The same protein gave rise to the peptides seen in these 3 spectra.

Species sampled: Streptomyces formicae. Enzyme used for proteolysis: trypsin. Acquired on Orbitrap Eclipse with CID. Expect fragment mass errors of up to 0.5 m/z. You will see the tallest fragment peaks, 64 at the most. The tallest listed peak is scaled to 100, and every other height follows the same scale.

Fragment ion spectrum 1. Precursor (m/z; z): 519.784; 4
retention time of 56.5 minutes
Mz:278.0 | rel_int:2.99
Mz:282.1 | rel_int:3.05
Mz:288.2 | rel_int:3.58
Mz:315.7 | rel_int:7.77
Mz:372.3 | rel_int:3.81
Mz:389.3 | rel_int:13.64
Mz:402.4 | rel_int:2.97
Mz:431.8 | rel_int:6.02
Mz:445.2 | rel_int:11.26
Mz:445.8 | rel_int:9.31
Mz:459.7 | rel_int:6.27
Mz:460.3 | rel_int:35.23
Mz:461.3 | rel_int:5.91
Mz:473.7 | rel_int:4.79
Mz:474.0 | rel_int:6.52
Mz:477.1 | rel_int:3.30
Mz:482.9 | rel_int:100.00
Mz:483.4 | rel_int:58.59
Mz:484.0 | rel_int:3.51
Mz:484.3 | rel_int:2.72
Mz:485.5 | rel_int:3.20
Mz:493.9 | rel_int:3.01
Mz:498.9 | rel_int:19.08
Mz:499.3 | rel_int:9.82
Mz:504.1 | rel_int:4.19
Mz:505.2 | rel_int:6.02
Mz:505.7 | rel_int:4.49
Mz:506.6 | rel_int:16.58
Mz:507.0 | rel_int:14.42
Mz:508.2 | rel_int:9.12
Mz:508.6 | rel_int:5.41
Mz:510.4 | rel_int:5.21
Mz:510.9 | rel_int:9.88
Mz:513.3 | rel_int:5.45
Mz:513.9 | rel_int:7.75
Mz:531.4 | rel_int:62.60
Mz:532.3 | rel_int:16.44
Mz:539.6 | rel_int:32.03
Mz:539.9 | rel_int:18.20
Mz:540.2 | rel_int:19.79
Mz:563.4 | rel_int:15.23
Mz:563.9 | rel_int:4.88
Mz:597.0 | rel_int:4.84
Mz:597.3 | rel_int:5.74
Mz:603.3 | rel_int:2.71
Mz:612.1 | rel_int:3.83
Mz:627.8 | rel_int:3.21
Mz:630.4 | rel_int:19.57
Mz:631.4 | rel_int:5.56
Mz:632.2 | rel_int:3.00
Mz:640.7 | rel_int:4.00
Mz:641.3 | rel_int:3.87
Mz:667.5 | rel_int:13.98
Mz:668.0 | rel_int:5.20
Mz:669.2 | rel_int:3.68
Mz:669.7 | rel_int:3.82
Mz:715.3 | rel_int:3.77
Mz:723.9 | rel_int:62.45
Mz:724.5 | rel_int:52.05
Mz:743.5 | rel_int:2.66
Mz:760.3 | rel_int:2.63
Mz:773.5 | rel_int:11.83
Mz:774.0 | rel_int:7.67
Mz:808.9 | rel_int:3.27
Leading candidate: (tmtpro)-AHPDHPGTSELVAATLR, probability 99%
Peak labels: y2+ at 288.2 | y3+ at 389.3 | y4+ at 460.3 | y5+ at 531.4 | y6+ at 630.4 | y7+ at 743.5 | b11++ at 723.9 | b11+++ at 482.9 | b13+++ at 539.9 | b14+++ at 563.4 | b10++ or y13-H2O++ at 667.5 | b12++ or y15-H2O++ at 773.5 | y4+ M+1 at 461.3 | y5+ M+1 at 532.3 | y6+ M+1 at 631.4

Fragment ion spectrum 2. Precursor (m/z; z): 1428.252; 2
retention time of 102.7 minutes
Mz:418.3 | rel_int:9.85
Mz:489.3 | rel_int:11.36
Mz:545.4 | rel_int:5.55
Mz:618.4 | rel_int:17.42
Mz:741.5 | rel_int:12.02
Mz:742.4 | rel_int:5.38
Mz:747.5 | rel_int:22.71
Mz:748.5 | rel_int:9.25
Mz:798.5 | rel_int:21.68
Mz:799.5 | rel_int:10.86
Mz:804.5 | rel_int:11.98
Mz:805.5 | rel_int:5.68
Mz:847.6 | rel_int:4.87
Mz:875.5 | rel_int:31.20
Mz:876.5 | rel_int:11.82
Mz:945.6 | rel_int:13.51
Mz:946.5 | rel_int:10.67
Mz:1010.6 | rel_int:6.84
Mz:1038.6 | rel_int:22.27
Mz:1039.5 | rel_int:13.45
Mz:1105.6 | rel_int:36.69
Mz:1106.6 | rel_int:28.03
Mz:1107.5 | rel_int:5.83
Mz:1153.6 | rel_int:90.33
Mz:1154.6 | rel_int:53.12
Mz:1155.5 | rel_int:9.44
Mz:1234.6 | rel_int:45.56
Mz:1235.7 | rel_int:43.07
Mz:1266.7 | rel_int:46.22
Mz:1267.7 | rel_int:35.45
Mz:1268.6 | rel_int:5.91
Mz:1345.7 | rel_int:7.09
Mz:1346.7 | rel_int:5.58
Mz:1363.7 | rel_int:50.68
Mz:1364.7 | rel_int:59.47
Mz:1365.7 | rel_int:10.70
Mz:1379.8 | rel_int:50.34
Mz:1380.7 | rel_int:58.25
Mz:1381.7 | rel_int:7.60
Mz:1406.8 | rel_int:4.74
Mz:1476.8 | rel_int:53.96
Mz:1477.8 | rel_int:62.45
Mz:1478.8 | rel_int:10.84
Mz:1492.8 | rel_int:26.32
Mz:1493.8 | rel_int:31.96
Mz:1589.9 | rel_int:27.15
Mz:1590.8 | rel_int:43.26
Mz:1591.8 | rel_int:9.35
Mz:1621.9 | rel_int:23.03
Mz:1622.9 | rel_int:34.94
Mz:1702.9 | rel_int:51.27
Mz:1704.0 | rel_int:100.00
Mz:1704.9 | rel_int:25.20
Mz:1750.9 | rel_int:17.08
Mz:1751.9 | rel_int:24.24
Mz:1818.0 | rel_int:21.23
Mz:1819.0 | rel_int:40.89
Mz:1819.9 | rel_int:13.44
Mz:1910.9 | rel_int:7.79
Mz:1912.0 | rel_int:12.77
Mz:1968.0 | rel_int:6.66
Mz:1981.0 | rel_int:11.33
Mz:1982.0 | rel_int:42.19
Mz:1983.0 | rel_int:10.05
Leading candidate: (tmtpro)-IAEEGAYDLLLEEC(cam)FGPVTVVAR, probability 90%
Peak labels: y5+ at 545.4 | y7+ at 741.5 | y8+ at 798.5 | y9+ at 945.6 | y10+ at 1105.6 | y11+ at 1234.6 | y12+ at 1363.7 | y13+ at 1476.8 | y14+ at 1589.9 | y15+ at 1702.9 | y16+ at 1818.0 | y17+ at 1981.0 | b1+ at 418.3 | b2+ at 489.3 | b3+ at 618.4 | b4+ at 747.5 | b5+ at 804.5 | b6+ at 875.5 | b7+ at 1038.6 | b8+ at 1153.6 | b9+ at 1266.7 | b10+ at 1379.8 | b11+ at 1492.8 | b12+ at 1621.9 | b13+ at 1750.9 | b14+ at 1910.9 | y12-H2O+ at 1345.7 | a6+ at 847.6 | a7+ at 1010.6 | y7+ M+1 at 742.4 | b4+ M+1 at 748.5 | y8+ M+1 at 799.5 | b5+ M+1 at 805.5 | b6+ M+1 at 876.5 | b7+ M+1 at 1039.5 | y10+ M+1 at 1106.6 | b8+ M+1 at 1154.6 | y11+ M+1 at 1235.7 | b9+ M+1 at 1267.7

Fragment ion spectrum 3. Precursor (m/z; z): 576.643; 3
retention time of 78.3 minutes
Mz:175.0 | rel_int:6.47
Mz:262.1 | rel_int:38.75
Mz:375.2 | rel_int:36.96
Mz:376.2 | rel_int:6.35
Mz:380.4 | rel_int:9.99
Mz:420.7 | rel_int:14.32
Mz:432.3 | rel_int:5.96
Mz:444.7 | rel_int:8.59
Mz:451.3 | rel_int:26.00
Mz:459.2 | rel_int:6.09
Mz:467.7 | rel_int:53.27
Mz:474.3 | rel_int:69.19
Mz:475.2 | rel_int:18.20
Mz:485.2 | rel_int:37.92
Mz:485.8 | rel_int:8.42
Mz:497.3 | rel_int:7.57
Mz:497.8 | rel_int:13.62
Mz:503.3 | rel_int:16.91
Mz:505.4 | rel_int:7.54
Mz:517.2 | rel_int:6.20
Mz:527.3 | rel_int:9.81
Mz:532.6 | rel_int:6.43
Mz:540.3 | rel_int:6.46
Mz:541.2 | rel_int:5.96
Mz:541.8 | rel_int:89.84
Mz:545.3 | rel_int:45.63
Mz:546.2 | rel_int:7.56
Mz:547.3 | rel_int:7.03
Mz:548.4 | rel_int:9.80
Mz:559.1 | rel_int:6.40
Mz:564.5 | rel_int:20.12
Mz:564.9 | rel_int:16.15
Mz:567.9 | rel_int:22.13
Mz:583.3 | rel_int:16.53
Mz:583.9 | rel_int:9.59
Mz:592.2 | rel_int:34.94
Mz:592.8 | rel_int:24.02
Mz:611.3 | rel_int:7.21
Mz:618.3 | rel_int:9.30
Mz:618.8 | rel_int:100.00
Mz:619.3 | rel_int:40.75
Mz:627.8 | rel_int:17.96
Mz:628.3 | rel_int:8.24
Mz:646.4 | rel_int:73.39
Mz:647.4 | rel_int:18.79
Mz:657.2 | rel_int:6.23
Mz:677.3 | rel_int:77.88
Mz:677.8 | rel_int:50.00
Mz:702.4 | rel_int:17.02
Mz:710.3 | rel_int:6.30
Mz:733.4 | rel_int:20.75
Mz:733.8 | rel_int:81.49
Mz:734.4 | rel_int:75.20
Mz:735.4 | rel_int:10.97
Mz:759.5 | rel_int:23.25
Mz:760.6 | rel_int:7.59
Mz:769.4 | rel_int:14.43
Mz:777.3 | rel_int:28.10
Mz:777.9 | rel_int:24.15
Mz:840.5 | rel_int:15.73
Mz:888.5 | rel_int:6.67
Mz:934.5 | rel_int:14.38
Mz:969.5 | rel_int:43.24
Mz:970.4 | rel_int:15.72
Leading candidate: (tmtpro)-YADDAEITAVLSR, probability 99%
Peak labels: y1+ at 175.0 | y2+ at 262.1 | y3+ at 375.2 | y4+ at 474.3 | y5+ at 545.3 | y6+ at 646.4 | y7+ at 759.5 | y7++ at 380.4 | y8+ at 888.5 | y8++ at 444.7 | b4+ at 769.4 | b5+ at 840.5 | b5++ at 420.7 | b6+ at 969.5 | b6++ at 485.2 | b7++ at 541.8 | b8++ at 592.2 | b9++ at 627.8 | b10++ at 677.3 | b11++ at 733.8 | b12++ at 777.3 | y5-H2O+ at 527.3 | b8-H2O++ at 583.3 | b9-H2O++ at 618.8 | y3+ M+1 at 376.2 | y4+ M+1 at 475.2 | y5+ M+1 at 546.2 | y6+ M+1 at 647.4 | y7+ M+1 at 760.6 | b6+ M+1 at 970.4

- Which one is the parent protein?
  2,5-dioxovalerate dehydrogenase (KY5_1790c, A0A291Q5J3).

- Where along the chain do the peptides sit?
  AHPDHPGTSELVAATLR (146-162), IAEEGAYDLLLEECFGPVTVVAR (342-364), YADDAEITAVLSR (365-377).

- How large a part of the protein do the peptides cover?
  The peptides include 53 of the 489 residues of the protein (11%).